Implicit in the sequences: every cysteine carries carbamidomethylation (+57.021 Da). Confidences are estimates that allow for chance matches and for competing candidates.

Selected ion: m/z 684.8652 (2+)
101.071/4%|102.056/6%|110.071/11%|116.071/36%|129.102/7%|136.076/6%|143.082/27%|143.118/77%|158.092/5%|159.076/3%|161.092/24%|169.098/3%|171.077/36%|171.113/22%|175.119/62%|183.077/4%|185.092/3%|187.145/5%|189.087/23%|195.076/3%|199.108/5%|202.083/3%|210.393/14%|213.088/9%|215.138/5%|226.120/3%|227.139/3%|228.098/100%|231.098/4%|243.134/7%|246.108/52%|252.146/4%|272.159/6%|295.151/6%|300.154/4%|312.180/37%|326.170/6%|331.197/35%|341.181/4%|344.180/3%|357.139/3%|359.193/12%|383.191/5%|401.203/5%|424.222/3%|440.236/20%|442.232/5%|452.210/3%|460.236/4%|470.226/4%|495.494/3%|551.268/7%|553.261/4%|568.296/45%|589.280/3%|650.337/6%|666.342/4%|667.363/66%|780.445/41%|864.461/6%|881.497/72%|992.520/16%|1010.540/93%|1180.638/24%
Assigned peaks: 175.119 [y1], 312.180 [y2], 440.236 [y3], 568.296 [y4], 667.363 [y5], 780.445 [y6], 881.497 [y7], 1010.540 [y8], 1180.638 [y10], 189.087 [b2], 246.108 [b3], 359.193 [b4], 589.280 [b6], 158.092 [y1-NH3], 295.151 [y2-NH3], 551.268 [y4-NH3], 650.337 [y5-NH3], 864.461 [y7-NH3], 992.520 [y8-H2O], 171.077 [b2-H2O], 228.098 [b3-H2O], 341.181 [b4-H2O], 470.226 [b5-H2O], 161.092 [a2], 331.197 [a4], 143.118 [int GI-CO], 159.076 [int TG], 171.113 [int GI], 187.145 [int TL-CO], 213.088 [int ET-H2O], 215.138 [int TL], 231.098 [int ET], 243.134 [int IE], 272.159 [int TGI], 300.154 [int GIE], 326.170 [int IET-H2O], 344.180 [int IET], 401.203 [int TGIE], 101.071 [imm. Q], 102.056 [imm. E], 110.071 [imm. H]
Leading candidate: STGIETLVQQHR (almost certain, 99%)
Elemental formula: C57H97N19O20
Calculated monoisotopic mass: 1367.7157 Da
Precursor error: +0.1 ppm
Intensity explained: 86%
Bonds covered: 10 of 11
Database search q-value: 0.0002
Species: Cupriavidus necator
Order not fixed by the main ion series: S1-T2

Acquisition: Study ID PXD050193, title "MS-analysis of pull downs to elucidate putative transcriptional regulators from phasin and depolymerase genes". Source species: Cupriavidus necator H16. Promoter pull-down assays with crude protein extracts of a Ralstonia eutropha (Cupriavidus necator) H16-derived PHA copolymer-producing strain were used to find putative transcriptional regulators of the phasin gene phaP1 and the depolymerase genes phaZ3 and phaZ5. Extracts came from the growth phase (24 h, basal PHA) and the PHA-accumulation phase (72 h) on canola oil. Sample details: strain: Re2058/pCB113 (derived from H16); material: promoter pull-down eluate from crude protein extract; medium: mineral salts medium with canola oil and urea; treatment: promoter DNA pull-down. Protease for the digest: trypsin. Data were collected on Q Exactive HF. Charge deconvolution was applied to those fragments whose charge was readable.